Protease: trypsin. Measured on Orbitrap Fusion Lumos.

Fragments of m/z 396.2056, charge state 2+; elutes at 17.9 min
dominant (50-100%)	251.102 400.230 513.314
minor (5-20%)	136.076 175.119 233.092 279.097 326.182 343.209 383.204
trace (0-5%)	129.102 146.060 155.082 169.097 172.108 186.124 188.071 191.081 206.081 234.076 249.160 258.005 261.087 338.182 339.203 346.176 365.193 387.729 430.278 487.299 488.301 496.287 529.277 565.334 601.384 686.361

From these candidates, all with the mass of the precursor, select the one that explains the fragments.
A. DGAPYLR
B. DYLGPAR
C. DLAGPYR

B
Matched fragment ions of the b and y series: 1 for A, 5 for B and 2 for C.

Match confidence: high
Ion assignments:
mz,ion
175.119,y1+
343.209,y3+
400.230,y4+
513.314,y5+
279.097,b2+
326.182,y3-NH3+
383.204,y4-NH3+
496.287,y5-NH3+
261.087,b2-H2O+
251.102,a2+
155.082,GP internal
169.097,PA internal
339.203,LGPA internal
136.076,imm Y